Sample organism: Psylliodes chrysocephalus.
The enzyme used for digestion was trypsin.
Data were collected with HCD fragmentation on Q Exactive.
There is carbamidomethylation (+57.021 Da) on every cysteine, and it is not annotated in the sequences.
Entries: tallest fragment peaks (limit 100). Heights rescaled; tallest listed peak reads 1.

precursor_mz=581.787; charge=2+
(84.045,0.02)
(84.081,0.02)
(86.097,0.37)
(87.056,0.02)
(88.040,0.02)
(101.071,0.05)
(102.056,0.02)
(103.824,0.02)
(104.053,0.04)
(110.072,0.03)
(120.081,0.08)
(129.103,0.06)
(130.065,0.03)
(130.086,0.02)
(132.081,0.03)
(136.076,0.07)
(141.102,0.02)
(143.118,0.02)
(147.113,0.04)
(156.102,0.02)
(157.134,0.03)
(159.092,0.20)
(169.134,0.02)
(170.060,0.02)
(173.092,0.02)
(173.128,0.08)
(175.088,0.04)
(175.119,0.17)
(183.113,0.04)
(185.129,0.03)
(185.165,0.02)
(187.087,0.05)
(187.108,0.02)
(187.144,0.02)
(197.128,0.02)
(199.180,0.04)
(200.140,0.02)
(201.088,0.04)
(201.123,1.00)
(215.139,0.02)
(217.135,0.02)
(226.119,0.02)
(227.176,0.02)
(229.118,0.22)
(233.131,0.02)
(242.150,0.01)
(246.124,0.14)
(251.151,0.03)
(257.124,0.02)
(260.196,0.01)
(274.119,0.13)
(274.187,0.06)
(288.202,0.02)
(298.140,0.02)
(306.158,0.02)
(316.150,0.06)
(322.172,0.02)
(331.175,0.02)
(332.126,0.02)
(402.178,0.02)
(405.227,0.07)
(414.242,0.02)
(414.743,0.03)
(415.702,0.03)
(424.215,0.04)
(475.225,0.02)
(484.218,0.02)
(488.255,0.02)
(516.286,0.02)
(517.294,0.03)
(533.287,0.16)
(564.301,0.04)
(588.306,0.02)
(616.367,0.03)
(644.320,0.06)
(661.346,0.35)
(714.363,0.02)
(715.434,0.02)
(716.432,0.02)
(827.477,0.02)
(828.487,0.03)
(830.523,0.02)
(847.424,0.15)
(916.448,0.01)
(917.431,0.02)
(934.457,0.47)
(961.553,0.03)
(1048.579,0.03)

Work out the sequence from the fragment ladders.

The 2+ precursor at m/z 581.787 corresponds to a neutral mass of 1161.559 Da.

Reading from the C-terminal end, the y series starts at water plus a proton (19.018):
y1 175.119: +156.101 = R
y2 274.187: +99.068 = V
y3 405.227: +131.040 = M
y4 533.287: +128.060 = Q
y5 661.346: +128.059 = Q
y6 847.424: +186.078 = W
y7 934.457: +87.033 = S
What remains between the final y ion and the whole peptide (MH+)? 228.11 = a gap consistent with D + L/I, or E + V, or M + P

b series, read from the N-terminus, starting from a proton (1.007):
b2 229.118: +228.111 = a gap consistent with D + L/I, or E + V, or M + P
b3 316.150: +87.032 = S

So far the sequence reads [gap 228.111]SWQQMVR, with masses in place of the unread parts.

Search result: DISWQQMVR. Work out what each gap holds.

228.111 Da is DI, whose residues add up to 228.111.
Calculated mass 1161.560 Da; observed 1161.559 Da.

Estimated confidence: high
Marked peaks:
| m/z | ion |
|---|---|
| 201.123 | a2+ |
| 934.457 | y7+ |
| 86.097 | L/I immonium |
| 661.346 | y5+ |
| 229.118 | b2+ |
| 159.092 | W immonium |
| 175.119 | y1+ |
| 533.287 | y4+ |
| 847.424 | y6+ |
| 246.124 | internal-SW-CO |
| 274.119 | internal-SW |
| 405.227 | y3+ |
| 316.150 | b3+ |
| 274.187 | y2+ |
| 644.320 | y5-NH3+ |
| 101.071 | Q immonium |
| 104.053 | M immonium |
| 424.215 | y6++ |
| 415.702 | y6-NH3++ |
| 298.140 | b3-H2O+ |
| 84.045 | Q-NH3 immonium |
| 917.431 | y7-NH3+ |
| 88.040 | a1+ |
| 402.178 | internal-SWQ |
| 331.175 | y5++ |
| 257.124 | internal-QQ |
| 484.218 | b4-H2O+ |
| 916.448 | y7-H2O+ |